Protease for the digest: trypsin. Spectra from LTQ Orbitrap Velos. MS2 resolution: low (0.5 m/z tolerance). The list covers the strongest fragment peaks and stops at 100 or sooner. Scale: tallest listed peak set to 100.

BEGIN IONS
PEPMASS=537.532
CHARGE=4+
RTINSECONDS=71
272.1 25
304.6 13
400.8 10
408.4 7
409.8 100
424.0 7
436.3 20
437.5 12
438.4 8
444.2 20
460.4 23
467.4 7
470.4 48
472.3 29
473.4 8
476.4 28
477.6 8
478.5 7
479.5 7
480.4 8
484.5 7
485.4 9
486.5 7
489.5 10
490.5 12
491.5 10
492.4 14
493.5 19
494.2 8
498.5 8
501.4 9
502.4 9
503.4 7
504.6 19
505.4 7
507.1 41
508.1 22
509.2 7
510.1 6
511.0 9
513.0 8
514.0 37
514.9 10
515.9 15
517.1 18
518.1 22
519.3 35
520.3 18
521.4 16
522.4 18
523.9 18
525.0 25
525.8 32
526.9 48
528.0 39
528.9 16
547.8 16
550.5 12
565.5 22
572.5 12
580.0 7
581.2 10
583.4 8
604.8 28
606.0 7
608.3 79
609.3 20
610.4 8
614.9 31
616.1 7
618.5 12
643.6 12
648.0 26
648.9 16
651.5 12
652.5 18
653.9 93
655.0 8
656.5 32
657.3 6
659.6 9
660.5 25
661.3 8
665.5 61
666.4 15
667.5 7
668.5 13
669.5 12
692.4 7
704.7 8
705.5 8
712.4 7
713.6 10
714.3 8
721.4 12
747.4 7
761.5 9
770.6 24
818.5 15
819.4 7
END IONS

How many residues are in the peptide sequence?
Its length is 20 residues.

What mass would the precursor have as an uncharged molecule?
2146.099 Da, which is the difference m/z − 1.00728 multiplied by 4.

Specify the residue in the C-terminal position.
R (arginine).

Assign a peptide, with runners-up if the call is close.
GLM(+15.99)AKPDGSIIETPITANFR
Estimated confidence: secure
Next best: none found

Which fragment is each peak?
409.8,y7++
608.3,y5+
665.5,b13++
507.1,y4+
656.5,b13-H2O++
614.9,b12++
770.6,b15++
436.3,y3+
609.3,y5+ iso1
818.5,y7+
721.4,y6+
550.5,b11++
819.4,y7+ iso1

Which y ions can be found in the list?
y3, y4, y5, y6 and y7.

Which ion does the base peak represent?
m/z 409.8 is assigned as y7++, that is, the last 7 residues (PITANFR), charge 2+.